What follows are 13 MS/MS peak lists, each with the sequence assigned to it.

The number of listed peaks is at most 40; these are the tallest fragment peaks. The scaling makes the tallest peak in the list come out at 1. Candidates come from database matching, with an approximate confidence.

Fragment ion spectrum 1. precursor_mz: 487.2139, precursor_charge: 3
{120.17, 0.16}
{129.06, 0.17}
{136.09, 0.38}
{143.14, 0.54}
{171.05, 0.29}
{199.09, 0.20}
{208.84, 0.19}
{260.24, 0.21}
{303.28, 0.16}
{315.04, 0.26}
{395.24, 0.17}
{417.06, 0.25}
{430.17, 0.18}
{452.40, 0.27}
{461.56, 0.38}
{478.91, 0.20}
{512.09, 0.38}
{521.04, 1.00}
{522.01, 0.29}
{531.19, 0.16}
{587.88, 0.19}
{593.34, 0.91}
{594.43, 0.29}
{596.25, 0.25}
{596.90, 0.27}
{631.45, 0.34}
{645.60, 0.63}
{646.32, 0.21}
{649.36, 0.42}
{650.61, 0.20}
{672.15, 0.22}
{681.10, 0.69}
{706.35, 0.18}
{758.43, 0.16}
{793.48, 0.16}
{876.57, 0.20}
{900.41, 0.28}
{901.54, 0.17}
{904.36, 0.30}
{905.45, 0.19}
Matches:
1. VATFHDC[+125.0477]EDAAR: fairly confident, 90%
Protein: Dolichol-phosphate mannosyltransferase subunit 3 (DPM3, Q9P2X0)
Taxon: Homo sapiens
Fragment ions:
imm(F) 120.17
a2 143.14
b2 171.05
y6^2+ 395.24
y8^2+ 521.04
y10^2+ 645.60
y11^2+ 681.10
y7 904.36
y7 13C 905.45

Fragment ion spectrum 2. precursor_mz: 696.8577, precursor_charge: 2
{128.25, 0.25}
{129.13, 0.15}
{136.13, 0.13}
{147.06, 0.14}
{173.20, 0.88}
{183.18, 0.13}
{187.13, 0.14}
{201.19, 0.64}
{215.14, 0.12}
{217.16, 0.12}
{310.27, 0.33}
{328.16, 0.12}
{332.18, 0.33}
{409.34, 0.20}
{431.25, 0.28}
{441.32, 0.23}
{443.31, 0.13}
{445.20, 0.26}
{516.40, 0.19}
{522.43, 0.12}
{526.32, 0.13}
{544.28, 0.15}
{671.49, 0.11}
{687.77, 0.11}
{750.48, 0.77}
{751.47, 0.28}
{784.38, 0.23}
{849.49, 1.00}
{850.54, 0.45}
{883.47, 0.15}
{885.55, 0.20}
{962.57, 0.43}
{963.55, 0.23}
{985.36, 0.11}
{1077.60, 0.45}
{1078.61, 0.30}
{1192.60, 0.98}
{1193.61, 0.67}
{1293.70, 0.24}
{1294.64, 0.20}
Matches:
1. VTDDLVC[+125.0477]LVYK: fairly confident, 90%
Protein: Signal recognition particle 9 kDa protein (SRP9, P49458)
Taxon: Homo sapiens
Fragment ions:
imm(Y) 136.13
y1 147.06
a2 173.20
b2-18 183.18
b2 201.19
y2 310.27
y3 409.34
b4 431.25
y4 522.43
b5-18 526.32
b5 544.28
parent-18^2+ 687.77
y5 750.48
y5 13C 751.47
y6 849.49
y6 13C 850.54
y7 962.57
y7 13C 963.55
y8 1077.60
y8 13C 1078.61
y9 1192.60
y9 13C 1193.61
y10 1293.70
y10 13C 1294.64

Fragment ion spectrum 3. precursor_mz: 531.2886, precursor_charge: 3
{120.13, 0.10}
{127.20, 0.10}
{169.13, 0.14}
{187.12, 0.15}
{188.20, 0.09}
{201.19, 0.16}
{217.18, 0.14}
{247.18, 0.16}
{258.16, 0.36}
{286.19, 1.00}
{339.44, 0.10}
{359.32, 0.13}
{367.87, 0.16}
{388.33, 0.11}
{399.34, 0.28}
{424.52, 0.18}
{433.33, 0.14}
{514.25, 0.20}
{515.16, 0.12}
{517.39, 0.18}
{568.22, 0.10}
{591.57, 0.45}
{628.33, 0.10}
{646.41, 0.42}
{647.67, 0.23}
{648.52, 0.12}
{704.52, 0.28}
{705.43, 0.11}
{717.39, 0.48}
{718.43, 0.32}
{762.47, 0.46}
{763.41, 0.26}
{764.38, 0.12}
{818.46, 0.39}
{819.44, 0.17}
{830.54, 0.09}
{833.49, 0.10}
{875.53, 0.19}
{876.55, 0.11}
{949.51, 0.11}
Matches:
1. ILHC[+125.0477]LGLAEEIQK: fairly confident, 90%
Protein: Biliverdin reductase A (BLVRA, P53004)
Taxon: Homo sapiens
Fragment ions:
y2-17 258.16
y6^2+ 359.32
y3 388.33
y4 517.39
y5-18 628.33
y5 646.41
y6 717.39
b6 762.47
b6 13C 763.41
y7 830.54
b7 875.53
b7 13C 876.55

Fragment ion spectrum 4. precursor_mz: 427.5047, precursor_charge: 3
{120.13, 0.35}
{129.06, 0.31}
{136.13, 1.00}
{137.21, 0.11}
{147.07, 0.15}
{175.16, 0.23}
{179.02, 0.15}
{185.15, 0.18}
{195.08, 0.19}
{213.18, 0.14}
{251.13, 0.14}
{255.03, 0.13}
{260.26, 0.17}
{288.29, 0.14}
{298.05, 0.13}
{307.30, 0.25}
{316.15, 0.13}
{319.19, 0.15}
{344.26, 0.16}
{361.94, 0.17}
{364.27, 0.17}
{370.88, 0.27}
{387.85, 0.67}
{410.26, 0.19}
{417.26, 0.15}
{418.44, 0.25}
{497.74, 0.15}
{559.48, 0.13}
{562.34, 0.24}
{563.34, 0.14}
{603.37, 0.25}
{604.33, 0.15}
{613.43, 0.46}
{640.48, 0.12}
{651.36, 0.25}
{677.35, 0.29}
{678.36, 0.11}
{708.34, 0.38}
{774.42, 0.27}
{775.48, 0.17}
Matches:
1. YC[+125.0477]DPDSYHR: fairly confident, 90%
Protein: Splicing factor U2AF 65 kDa subunit (U2AF2, P26368)
Taxon: Homo sapiens
Fragment ions:
imm(Y) 136.13
y1 175.16
a2 364.27
y6^2+ 387.85
y8^2+ 559.48
y4 562.34
y5 677.35
y5 13C 678.36
y6 774.42
y6 13C 775.48

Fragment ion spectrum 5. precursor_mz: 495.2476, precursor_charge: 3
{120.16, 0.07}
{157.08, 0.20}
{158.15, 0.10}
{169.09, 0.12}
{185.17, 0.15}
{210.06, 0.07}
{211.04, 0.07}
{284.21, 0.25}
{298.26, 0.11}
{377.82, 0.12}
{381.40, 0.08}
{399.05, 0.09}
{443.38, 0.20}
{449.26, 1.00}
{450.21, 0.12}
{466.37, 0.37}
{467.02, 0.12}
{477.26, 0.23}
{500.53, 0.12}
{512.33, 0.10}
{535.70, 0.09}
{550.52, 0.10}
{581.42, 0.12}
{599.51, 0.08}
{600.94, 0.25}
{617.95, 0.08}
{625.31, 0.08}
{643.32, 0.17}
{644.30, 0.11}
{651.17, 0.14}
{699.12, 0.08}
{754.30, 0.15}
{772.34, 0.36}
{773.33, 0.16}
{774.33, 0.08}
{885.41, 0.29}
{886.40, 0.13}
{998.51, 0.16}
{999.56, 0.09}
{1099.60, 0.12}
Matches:
1. SPVTTLLEC[+125.0477]MHK: fairly confident, 90%
Protein: Double-stranded RNA-specific adenosine deaminase (ADAR, P55265)
Taxon: Homo sapiens
Fragment ions:
a2 157.08
b2 185.17
y2 or b3 284.21
y6^2+ 443.38
y11^3+ 466.37
b9^2+ 535.70
y8^2+ 550.52
b6 599.51
y9^2+ or b10^2+ 600.94
y4-18 625.31
y4 643.32
y11^2+ 699.12
y5-18 754.30
y5 772.34
y5 13C 773.33
y6 885.41
y6 13C 886.40
y7 998.51
y7 13C 999.56
y8 1099.60

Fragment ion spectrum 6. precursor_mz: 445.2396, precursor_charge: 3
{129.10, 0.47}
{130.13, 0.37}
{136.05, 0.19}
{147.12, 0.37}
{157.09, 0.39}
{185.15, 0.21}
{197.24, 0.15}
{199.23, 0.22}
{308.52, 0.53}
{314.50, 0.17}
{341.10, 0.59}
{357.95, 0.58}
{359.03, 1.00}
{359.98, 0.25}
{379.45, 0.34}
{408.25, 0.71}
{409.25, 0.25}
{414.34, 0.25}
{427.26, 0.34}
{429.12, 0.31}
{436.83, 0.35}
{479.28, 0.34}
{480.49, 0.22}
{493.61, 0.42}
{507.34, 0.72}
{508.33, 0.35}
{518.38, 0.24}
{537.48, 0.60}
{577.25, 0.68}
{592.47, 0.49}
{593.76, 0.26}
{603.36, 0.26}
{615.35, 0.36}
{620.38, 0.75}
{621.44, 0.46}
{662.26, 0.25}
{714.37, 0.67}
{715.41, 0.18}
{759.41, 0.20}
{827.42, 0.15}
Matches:
1. RPPGVLHC[+125.0477]TTK: fairly confident, 90%
Protein: 2',3'-cyclic-nucleotide 3'-phosphodiesterase (CNP, P09543)
Taxon: Homo sapiens
Fragment ions:
a1 or y1-18 129.10
y1 147.12
y5^2+ 357.95
b7^2+ 379.45
b4 408.25
b4 13C 409.25
y6^2+ 414.34
b8^2+ 493.61
b5 507.34
y4 577.25
b6-17 603.36
b6 620.38
y5 714.37
y5 13C 715.41
y6 827.42

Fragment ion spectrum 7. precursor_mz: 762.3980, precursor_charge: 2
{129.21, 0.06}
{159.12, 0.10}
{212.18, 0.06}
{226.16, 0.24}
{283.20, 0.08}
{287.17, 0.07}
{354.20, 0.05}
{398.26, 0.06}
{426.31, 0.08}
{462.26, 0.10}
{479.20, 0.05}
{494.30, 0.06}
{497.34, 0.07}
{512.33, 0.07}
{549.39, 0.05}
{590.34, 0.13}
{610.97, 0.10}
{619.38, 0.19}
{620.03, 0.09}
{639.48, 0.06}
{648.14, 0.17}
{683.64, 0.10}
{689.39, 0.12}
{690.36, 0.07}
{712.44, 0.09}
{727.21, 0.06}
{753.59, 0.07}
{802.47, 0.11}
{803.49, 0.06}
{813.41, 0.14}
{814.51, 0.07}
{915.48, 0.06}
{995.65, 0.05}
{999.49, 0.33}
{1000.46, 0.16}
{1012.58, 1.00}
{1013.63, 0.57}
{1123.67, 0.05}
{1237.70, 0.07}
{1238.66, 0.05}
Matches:
1. ASAGPQPLLVQSC[+125.0477]K: fairly confident, 90%
Protein: Talin-1 (TLN1, Q9Y490)
Taxon: Homo sapiens
Fragment ions:
y1-18 129.21
b2 159.12
b3-18 212.18
b4 287.17
y3 462.26
b6-18 494.30
b6 512.33
y4 590.34
y10^2+ 619.38
y11^2+ 648.14
y12^2+ 683.64
y5 689.39
y5 13C 690.36
y13^2+ 727.21
parent-18^2+ 753.59
y6 802.47
y6 13C 803.49
y7 915.48
y8-17 995.65
y8 1012.58
y8 13C 1013.63
y9-17 1123.67
y10 1237.70
y10 13C 1238.66

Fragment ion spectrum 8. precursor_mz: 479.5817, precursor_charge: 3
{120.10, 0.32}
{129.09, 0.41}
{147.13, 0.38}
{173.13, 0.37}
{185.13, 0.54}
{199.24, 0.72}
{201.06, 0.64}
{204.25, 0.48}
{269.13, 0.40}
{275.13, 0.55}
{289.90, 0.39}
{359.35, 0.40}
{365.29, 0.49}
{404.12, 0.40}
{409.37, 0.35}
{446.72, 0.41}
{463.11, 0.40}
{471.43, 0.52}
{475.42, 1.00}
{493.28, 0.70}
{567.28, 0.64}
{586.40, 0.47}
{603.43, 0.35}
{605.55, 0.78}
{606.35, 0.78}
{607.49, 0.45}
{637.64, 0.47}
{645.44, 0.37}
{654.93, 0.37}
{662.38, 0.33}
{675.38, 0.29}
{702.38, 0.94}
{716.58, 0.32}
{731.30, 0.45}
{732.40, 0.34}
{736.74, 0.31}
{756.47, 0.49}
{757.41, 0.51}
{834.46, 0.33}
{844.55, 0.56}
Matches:
1. GAVHQLC[+125.0477]QSLAGK: fairly confident, 90%
Protein: Dihydropteridine reductase (QDPR, P09417)
Taxon: Homo sapiens
Fragment ions:
b2 129.09
y1 147.13
y2 204.25
y3 275.13
b4 365.29
y10^3+ 404.12
y5 475.42
b5 493.28
y6 603.43
y10^2+ 605.55
y11^2+ 654.93
b7 834.46

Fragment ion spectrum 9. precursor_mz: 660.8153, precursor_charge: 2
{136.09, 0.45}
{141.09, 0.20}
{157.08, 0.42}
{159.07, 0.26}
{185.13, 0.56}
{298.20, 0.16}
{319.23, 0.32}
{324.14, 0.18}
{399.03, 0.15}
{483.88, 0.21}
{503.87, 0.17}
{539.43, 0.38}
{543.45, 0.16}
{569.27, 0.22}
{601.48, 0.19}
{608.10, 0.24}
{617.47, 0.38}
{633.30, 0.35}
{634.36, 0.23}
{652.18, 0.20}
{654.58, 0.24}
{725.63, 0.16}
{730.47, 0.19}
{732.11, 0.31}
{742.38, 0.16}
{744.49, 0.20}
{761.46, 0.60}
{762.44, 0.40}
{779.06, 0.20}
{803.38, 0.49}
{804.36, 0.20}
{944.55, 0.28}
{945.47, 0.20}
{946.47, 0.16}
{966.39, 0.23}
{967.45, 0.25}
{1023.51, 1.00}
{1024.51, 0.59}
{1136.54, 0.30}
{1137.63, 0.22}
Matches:
1. ALLGYADNQC[+125.0477]K: fairly confident, 90%
Protein: Glyoxalase domain-containing protein 4 (GLOD4, Q9HC38)
Taxon: Homo sapiens
Fragment ions:
imm(Y) 136.09
a2 157.08
b2 185.13
b3 298.20
y7^2+ 483.88
y4 617.47
parent-18^2+ 652.18
y6 803.38
y6 13C 804.36
y7 966.39
y8 1023.51
y8 13C 1024.51
y9 1136.54
y9 13C 1137.63

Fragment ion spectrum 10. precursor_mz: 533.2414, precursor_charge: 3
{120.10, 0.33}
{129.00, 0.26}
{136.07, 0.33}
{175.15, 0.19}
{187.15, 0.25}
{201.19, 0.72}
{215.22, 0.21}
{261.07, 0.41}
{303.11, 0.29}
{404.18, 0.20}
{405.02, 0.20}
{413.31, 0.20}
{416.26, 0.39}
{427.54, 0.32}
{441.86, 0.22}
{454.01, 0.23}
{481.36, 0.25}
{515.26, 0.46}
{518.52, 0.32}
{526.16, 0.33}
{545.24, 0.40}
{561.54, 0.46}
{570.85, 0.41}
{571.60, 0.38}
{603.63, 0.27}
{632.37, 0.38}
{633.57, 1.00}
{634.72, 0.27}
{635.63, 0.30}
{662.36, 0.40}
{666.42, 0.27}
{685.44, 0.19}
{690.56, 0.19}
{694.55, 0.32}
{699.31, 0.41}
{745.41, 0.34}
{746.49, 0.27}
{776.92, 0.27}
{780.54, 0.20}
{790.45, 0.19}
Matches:
1. C[+125.0477]TKEEHLC[+125.0477]TQR: fairly confident, 90%
Protein: Isoform 2 of Tropomyosin alpha-3 chain (TPM3, P06753-2)
Taxon: Homo sapiens
Fragment ions:
y1 175.15
a1 201.19
y2 303.11
y3 404.18
b6^2+ 427.54
y6^2+ 441.86
y8^2+ 570.85
y4 632.37
y10^2+ 685.44
y5 745.41

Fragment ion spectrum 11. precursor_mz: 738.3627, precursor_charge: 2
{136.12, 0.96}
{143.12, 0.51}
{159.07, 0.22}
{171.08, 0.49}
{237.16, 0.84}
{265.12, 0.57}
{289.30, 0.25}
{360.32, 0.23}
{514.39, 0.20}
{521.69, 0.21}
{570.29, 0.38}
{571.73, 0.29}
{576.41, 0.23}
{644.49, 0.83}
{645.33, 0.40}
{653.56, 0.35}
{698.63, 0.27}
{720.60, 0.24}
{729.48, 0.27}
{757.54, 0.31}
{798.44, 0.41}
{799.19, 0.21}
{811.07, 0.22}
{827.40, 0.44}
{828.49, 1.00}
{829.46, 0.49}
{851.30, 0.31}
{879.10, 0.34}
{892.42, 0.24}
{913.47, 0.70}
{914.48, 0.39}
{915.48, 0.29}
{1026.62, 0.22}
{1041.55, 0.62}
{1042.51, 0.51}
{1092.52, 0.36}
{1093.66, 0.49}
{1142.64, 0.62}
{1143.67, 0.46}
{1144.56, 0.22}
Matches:
1. AVYTQDC[+125.0477]PLAAAK: fairly confident, 90%
Protein: Alanine--tRNA ligase, cytoplasmic (AARS1, P49588)
Taxon: Homo sapiens
Fragment ions:
imm(Y) 136.12
a2 143.12
b2 171.08
y3 289.30
y4 360.32
y9^2+ 521.69
y6 570.29
y10^2+ 571.73
y11^2+ 653.56
parent-18^2+ 729.48
y7 798.44
y8 913.47
y8 13C 914.48
y9 1041.55
y9 13C 1042.51
y10 1142.64
y10 13C 1143.67

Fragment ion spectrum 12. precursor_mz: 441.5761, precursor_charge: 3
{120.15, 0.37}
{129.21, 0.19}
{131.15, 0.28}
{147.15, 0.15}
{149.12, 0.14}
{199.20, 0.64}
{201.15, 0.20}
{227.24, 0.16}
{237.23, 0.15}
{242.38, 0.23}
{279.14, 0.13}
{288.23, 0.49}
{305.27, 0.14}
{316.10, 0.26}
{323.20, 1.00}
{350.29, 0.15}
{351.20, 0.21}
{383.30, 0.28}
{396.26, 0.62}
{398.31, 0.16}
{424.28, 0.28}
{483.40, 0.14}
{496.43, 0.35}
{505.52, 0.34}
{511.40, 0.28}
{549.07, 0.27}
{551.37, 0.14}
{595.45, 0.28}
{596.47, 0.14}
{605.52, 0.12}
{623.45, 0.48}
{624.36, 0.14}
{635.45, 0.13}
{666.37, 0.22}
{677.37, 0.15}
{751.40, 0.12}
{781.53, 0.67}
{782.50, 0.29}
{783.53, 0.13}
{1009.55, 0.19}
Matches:
1. ILSC[+125.0477]GEVIHVK: fairly confident, 90%
Protein: Inorganic pyrophosphatase 2, mitochondrial (PPA2, Q9H2U2)
Taxon: Homo sapiens
Fragment ions:
y1-18 129.21
y1 147.15
a2 199.20
b2 227.24
y6^3+ 242.38
y3 383.30
y4 496.43
y8^2+ 505.52
y9^2+ 549.07
y5 595.45
y5 13C 596.47
y10^2+ 605.52
y7 781.53
y7 13C 782.50
y8 1009.55

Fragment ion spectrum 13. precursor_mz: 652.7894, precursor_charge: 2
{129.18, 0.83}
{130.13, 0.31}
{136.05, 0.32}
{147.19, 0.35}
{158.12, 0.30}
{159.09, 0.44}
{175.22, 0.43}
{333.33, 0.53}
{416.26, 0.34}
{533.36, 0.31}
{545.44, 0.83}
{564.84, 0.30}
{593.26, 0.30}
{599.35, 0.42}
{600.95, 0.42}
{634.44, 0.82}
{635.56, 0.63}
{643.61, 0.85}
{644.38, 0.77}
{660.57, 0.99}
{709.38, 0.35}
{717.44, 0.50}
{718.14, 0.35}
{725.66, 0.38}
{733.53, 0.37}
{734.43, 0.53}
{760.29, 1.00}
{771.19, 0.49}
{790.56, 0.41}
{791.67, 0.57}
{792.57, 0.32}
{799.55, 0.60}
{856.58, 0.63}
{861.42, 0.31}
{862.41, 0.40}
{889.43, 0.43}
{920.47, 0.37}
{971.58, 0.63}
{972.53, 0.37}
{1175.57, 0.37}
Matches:
1. C[+125.0477]REMDEQIR: fairly confident, 90%
Fragment ions:
y1-17 158.12
y1 175.22
y3 416.26
y4 545.44
parent-18^2+ 643.61
y5 660.57
b5 760.29
y6 791.67
y6 13C 792.57
b6 889.43
y7 920.47

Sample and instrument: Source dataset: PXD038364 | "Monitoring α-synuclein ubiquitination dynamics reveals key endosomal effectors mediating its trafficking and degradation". The sample derives from Homo sapiens. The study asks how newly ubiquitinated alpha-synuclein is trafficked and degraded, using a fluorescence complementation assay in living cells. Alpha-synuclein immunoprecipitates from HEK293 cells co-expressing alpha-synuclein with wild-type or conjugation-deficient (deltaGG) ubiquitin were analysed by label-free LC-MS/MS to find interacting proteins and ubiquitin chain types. The peptides come from proteins digested with trypsin. Fragment m/z values are accurate only to about 0.5.